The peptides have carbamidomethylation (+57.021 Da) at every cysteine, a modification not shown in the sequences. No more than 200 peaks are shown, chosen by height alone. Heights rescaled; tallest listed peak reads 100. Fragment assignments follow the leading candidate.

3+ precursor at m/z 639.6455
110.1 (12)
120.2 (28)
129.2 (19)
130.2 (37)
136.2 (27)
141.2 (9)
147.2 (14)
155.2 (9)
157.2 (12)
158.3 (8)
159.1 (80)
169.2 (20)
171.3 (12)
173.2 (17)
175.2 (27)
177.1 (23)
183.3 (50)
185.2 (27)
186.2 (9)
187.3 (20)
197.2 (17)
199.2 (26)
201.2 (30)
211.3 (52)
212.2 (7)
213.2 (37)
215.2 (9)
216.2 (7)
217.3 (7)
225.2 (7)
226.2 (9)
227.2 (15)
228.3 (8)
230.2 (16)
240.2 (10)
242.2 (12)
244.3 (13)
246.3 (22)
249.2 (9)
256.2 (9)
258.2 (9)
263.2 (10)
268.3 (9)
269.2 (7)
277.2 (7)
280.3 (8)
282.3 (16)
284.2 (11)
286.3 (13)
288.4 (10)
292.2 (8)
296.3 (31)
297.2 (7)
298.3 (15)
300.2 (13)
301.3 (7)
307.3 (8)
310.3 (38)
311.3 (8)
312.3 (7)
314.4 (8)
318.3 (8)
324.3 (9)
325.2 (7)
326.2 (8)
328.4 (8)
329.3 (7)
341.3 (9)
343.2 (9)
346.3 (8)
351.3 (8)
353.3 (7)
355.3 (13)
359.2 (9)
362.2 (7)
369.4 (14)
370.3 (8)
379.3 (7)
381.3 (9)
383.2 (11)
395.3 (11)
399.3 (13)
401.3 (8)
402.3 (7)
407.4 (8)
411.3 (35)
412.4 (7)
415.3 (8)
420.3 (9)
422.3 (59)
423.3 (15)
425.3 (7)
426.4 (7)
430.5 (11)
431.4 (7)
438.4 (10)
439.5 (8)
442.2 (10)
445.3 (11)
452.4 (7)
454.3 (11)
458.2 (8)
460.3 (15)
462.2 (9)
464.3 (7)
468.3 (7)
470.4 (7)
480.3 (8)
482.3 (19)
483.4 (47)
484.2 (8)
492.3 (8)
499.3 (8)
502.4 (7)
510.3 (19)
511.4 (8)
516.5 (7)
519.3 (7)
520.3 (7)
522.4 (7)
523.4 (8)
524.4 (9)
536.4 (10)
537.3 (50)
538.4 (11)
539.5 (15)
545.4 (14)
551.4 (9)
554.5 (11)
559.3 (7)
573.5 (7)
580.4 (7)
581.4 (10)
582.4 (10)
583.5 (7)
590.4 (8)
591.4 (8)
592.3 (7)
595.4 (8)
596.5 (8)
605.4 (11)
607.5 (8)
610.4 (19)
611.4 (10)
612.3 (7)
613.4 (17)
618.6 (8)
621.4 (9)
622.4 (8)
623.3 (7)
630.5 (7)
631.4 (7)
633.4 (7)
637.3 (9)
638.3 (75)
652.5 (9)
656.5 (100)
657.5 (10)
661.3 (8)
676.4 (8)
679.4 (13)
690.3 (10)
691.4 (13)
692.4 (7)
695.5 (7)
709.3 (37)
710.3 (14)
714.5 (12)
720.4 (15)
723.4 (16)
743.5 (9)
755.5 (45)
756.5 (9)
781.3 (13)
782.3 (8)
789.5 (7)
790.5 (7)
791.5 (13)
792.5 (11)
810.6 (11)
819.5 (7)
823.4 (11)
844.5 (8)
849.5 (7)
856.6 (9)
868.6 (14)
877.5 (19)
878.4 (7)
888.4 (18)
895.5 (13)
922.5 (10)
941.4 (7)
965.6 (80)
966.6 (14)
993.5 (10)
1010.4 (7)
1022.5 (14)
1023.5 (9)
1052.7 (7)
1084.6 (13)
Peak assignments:
| m/z | ion |
|---|---|
| 159.1 | imm. W |
| 169.2 | b2 |
| 175.2 | y1 |
| 256.2 | b3 |
| 351.3 | b4-H2O |
| 422.3 | y3 |
| 423.3 | y3 isotope |
| 454.3 | b9++ or a5 |
| 464.3 | b5-H2O |
| 482.3 | b5 |
| 519.3 | y4-H2O |
| 537.3 | y4 |
| 538.4 | y4 isotope |
| 554.5 | y9++ |
| 610.4 | b6 |
| 611.4 | b6 isotope |
| 691.4 | y6-H2O or b13++ |
| 709.3 | y6 |
| 710.3 | y6 isotope |
| 723.4 | b7 |
| 810.6 | b8 |
| 877.5 | y7-H2O |
| 895.5 | y7 |
| 1010.4 | y8 |
| 1022.5 | b10 |
| 1023.5 | b10 isotope |
Interpretation: APSLLQLSPDWATN[Deamidated]SCR
Confidence in the match: 95%
Modified residues: deamidation on N14
Calculated mass: 1915.9098 Da
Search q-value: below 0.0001

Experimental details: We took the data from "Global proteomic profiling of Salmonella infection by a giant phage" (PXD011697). Sample organism: Salmonella phage SPN3US. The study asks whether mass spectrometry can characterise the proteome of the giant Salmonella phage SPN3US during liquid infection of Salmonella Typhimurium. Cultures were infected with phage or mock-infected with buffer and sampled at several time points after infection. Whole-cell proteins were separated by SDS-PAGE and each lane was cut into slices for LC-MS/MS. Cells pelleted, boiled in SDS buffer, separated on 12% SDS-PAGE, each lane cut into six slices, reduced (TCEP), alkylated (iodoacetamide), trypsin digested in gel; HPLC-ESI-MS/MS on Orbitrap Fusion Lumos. The proteins were cleaved with trypsin. Analysis was carried out on Orbitrap Fusion Lumos. MS2 resolution: low (0.5 m/z tolerance).